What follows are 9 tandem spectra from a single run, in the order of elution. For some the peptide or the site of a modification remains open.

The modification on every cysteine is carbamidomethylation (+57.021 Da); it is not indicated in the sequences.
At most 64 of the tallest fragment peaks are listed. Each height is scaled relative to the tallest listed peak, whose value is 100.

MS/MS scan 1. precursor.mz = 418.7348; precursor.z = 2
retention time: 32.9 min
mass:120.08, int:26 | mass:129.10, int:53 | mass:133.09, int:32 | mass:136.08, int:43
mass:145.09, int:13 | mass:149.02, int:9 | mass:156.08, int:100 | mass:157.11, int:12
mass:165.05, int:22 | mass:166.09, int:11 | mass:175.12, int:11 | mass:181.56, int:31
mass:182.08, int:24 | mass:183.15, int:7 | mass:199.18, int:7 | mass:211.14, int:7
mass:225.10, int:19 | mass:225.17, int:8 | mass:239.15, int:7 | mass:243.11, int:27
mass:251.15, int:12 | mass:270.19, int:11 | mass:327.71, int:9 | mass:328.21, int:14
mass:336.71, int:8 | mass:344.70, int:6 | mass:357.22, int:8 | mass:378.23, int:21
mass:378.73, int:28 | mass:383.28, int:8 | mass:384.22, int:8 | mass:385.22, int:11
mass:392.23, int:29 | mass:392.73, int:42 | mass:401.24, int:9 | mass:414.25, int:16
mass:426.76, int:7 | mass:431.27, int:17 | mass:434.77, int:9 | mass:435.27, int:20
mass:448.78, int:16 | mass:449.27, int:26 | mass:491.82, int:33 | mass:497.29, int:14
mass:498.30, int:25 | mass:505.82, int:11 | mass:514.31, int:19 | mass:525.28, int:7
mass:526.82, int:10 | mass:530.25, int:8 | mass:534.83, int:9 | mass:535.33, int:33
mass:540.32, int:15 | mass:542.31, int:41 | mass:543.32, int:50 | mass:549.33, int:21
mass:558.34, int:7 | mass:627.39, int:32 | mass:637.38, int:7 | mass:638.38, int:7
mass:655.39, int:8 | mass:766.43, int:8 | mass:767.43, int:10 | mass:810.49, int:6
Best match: RTVGQLY, probability 0.65
Fragment matches: imm. Y 136.08; y1 182.08; b3 357.22; b4 414.25; a5 514.31; b5-NH3 525.28; b5 542.31; a6 627.39; b6-H2O 637.38; b6 655.39

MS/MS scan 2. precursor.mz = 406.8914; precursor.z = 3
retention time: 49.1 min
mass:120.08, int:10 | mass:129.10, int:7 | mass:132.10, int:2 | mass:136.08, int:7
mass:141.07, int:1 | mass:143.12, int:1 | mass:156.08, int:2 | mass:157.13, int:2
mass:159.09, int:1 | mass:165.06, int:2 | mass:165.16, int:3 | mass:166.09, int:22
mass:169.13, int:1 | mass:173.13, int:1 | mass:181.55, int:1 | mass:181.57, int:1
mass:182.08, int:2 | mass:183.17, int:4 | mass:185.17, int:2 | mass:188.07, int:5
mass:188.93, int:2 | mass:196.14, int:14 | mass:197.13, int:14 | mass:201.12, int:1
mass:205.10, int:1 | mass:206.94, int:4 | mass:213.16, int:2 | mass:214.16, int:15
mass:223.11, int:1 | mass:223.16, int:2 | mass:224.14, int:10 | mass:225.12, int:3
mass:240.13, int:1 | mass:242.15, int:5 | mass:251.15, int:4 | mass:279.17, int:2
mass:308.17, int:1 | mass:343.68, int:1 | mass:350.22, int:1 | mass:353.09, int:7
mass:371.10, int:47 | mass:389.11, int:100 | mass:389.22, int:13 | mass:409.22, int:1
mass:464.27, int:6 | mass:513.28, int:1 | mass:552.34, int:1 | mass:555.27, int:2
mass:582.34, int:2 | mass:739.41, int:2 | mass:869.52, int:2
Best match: unidentified

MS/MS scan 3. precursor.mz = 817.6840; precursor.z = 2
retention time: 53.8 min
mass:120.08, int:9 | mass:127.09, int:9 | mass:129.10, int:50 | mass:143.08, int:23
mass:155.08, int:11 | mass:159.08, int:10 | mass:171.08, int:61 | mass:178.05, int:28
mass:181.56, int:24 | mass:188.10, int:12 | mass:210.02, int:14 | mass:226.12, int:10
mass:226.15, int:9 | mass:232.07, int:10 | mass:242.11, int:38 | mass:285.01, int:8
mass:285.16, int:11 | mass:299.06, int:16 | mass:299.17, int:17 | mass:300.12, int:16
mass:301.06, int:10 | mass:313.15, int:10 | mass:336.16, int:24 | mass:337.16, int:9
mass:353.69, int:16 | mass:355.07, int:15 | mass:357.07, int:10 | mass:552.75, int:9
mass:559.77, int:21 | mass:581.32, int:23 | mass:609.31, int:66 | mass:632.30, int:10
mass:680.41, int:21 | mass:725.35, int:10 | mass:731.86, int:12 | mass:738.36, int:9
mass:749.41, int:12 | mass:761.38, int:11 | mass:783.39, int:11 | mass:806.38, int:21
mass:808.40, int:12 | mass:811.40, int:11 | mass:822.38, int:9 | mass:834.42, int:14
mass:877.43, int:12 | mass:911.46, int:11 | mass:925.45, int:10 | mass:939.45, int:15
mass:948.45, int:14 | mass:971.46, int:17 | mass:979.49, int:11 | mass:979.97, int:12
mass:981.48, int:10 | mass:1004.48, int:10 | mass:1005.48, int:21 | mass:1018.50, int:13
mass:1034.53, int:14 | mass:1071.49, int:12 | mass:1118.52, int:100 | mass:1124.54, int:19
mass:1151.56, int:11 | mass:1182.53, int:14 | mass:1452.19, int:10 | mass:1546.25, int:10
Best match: unknown

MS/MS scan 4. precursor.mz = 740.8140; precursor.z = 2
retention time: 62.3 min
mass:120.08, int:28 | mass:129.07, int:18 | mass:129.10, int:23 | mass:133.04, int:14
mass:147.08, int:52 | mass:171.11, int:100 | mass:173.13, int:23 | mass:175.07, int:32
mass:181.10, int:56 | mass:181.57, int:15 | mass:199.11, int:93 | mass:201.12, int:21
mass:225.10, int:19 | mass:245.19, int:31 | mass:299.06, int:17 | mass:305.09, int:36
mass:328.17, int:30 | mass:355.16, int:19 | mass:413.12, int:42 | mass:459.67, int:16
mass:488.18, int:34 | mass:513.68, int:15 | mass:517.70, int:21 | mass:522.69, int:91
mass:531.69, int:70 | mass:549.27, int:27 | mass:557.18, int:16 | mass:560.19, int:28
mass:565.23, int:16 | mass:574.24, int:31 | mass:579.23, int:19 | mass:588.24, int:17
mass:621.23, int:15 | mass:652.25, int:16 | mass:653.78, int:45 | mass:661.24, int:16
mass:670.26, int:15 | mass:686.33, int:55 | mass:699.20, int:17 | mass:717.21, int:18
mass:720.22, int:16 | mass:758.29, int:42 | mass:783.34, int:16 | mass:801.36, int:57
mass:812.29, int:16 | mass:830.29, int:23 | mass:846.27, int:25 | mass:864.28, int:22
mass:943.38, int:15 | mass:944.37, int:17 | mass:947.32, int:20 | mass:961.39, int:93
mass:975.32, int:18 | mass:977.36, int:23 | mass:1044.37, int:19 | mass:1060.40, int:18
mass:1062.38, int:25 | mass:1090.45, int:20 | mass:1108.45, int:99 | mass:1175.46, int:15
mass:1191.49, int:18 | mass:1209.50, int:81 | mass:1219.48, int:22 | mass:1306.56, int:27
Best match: SSPTFCDHCGSLL, probability 0.99
Calculated monoisotopic mass: 1479.6123 Da | Precursor error: +0.8 ppm | Bond coverage: 8 of 12 | Order taken from the database: C9-S11
Fragment matches: imm. F 120.08; imm. C(cam) 133.04; a2 147.08; b2 175.07; y2 245.19; internal CGS 305.09; b4-H2O 355.16; internal CDH 413.12; y5 549.27; internal FCDH 560.19; internal PTFCD 621.23; y11++ 653.78; y6 686.33; internal PTFCDH 758.29; y7-H2O 783.34; y7 801.36; y8-H2O 943.38; y8 961.39; y9-H2O 1090.45; y9 1108.45; y10-H2O 1191.49; y10 1209.50; y11 1306.56

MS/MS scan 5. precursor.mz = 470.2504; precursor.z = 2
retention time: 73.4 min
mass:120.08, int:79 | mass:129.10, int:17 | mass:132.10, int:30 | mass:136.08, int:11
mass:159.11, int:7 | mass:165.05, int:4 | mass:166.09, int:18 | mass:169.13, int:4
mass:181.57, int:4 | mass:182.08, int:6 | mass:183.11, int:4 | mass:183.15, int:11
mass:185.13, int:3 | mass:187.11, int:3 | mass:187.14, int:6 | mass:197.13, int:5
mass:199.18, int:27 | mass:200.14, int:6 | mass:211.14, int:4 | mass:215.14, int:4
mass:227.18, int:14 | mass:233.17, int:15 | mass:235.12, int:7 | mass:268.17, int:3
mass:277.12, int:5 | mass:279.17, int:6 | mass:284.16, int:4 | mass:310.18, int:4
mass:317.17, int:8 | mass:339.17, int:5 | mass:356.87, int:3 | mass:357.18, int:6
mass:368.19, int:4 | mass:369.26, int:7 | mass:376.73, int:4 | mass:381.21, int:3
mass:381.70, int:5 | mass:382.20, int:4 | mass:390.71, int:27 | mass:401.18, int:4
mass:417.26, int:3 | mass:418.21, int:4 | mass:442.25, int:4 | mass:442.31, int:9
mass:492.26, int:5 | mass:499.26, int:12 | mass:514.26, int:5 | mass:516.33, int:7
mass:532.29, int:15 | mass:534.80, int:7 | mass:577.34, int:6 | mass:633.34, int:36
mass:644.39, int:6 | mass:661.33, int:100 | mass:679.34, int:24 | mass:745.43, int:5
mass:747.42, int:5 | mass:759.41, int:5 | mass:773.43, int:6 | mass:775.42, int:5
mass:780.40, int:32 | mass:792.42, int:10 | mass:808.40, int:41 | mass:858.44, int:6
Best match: FIRDEFL, probability 0.95
Calculated monoisotopic mass: 938.4862 Da | Precursor error: +0.1 ppm | Bond coverage: 6 of 6 | Taxon: Homo sapiens | Order taken from the database: none
Fragment matches: imm. F 120.08; y1 132.10; a2 233.17; internal EF 277.12; y2 279.17; internal RDE 401.18; b3 417.26; internal IRDE 514.26; b4 532.29; a5 633.34; b5 661.33; y5 679.34; a6 780.40; y6 792.42; b6 808.40

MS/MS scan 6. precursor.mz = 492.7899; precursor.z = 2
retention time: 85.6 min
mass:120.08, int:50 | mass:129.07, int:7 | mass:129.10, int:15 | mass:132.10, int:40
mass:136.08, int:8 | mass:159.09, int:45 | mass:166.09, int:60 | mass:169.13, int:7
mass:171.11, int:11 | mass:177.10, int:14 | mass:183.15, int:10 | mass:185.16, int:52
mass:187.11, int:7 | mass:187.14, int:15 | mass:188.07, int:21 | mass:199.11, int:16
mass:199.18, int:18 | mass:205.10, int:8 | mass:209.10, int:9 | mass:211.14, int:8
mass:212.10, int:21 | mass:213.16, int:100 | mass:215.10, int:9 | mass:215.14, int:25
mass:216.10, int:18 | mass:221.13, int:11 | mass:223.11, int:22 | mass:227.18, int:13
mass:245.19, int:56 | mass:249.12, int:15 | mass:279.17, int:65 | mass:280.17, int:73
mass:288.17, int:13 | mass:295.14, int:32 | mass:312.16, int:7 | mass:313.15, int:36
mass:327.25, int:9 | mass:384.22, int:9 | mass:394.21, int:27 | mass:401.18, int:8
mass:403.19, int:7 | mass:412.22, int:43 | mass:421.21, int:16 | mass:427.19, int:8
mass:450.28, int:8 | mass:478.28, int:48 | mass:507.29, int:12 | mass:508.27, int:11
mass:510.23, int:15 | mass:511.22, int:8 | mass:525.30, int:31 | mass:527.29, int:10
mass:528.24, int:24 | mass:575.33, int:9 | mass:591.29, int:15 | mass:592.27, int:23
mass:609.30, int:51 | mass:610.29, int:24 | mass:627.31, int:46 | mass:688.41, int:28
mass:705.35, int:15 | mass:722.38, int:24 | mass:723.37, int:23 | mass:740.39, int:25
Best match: TNPNTVIIL, probability 0.99
Calculated monoisotopic mass: 983.5651 Da | Precursor error: +0.1 ppm | Bond coverage: 7 of 8 | Taxon: Homo sapiens | Order taken from the database: T1-N2
Fragment matches: y1 132.10; b2 216.10; y2-H2O 227.18; y2 245.19; b3-H2O 295.14; b3 313.15; internal PNTV 412.22; b4 427.19; b5-H2O 510.23; internal PNTVI 525.30; b5 528.24; b6-H2O 609.30; b6 627.31; b7-H2O 722.38; b7-NH3 723.37; b7 740.39

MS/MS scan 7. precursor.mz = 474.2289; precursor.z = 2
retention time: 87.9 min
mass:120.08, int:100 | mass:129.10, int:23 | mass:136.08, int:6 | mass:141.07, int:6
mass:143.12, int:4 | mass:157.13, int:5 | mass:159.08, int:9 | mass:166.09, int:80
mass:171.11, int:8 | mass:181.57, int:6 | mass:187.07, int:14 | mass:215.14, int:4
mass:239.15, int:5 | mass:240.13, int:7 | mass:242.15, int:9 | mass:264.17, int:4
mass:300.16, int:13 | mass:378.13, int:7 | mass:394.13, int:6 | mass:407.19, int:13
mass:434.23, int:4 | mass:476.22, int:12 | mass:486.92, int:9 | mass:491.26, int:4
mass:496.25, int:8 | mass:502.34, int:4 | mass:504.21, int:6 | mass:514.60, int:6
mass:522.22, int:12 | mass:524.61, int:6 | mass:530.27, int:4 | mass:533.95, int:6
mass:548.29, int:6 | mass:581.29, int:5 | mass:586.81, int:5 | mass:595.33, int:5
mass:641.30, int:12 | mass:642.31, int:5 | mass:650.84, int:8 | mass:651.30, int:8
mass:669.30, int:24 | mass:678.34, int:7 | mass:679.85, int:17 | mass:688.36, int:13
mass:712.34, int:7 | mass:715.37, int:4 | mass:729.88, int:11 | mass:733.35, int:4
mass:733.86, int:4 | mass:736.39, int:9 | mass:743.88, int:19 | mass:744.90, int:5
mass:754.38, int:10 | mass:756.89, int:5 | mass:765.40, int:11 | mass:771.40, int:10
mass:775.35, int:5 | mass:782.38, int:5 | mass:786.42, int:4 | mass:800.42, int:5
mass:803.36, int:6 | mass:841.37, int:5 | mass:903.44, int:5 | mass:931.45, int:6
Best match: KYDDFIF, probability 0.65
Fragment matches: imm. F 120.08; imm. Y 136.08; y1 166.09; a2 264.17; internal DDF 378.13; internal YDD 394.13; b3 407.19; b4-H2O 504.21; b4 522.22; a5 641.30; b5 669.30; a6 754.38; b6 782.38

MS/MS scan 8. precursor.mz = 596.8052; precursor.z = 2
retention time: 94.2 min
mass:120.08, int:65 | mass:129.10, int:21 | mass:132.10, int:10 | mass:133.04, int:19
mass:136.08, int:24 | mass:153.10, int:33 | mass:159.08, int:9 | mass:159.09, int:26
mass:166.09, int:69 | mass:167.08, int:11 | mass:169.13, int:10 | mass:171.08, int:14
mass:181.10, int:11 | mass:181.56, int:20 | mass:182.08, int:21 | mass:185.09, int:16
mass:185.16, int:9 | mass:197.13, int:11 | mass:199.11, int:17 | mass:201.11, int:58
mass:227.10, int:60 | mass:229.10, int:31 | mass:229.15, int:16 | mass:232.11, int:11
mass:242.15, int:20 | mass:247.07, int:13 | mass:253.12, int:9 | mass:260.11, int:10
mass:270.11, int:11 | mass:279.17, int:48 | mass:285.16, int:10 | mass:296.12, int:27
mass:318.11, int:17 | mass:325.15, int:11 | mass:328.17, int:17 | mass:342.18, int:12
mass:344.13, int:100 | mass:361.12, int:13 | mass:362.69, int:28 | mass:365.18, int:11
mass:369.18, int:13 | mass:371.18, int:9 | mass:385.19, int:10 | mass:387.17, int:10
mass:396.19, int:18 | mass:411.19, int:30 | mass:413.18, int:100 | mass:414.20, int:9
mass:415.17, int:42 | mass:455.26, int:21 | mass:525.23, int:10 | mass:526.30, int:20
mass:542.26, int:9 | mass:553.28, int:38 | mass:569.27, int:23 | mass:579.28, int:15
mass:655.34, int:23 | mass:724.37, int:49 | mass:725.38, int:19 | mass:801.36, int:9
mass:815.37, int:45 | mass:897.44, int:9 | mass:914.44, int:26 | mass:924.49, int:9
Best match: unidentified

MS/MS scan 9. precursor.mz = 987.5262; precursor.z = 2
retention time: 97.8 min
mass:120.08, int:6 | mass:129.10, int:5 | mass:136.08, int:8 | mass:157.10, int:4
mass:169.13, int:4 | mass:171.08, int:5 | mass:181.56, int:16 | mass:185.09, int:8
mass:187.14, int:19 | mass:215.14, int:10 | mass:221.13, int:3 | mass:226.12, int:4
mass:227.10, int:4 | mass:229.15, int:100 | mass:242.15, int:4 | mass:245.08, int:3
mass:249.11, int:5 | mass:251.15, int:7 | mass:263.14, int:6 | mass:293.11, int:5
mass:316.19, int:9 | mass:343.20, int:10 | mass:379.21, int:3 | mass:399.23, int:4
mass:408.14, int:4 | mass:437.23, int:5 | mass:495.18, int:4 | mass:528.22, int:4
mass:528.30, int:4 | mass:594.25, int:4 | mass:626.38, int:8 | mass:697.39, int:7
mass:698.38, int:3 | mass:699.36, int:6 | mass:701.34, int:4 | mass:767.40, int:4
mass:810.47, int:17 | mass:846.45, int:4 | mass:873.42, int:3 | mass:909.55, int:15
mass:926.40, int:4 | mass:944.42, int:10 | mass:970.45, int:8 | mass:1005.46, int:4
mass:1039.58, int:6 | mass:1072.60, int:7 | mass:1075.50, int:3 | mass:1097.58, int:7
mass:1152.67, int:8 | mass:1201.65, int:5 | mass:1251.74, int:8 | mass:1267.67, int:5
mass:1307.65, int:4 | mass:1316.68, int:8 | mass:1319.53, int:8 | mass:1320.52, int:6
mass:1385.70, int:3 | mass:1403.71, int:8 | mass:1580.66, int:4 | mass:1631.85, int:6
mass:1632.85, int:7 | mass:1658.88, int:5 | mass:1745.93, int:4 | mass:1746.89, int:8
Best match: TLQPSVKDGLIVYEDSPL, probability 0.90
Calculated monoisotopic mass: 1973.0357 Da | Precursor error: +1.1 ppm | Bond coverage: 7 of 17 | Taxon: Homo sapiens | Order taken from the database: T1-L2, P4-L10, Y13-D15, P17-L18
Fragment matches: imm. Y 136.08; internal PS-CO 157.10; internal PS 185.09; a2 187.14; b2 215.14; internal QP 226.12; y2 229.15; internal LQ 242.15; internal ED 245.08; internal VY 263.14; internal YE 293.11; y3 316.19; b3 343.20; internal YED 408.14; b12++ 626.38; b10 1039.58; b11 1152.67; b12 1251.74; y15 1631.85; y15 M+1 1632.85; b15 1658.88; b16 1745.93

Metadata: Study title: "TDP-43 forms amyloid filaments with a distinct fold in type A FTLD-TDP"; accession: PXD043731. The sample derives from Homo sapiens. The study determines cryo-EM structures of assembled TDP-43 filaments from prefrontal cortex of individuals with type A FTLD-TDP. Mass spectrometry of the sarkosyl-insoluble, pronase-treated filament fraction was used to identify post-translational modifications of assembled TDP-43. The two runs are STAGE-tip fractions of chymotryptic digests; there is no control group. Proteins were digested with chymotrypsin. Instrument used: Orbitrap Eclipse. Fragmentation used: HCD.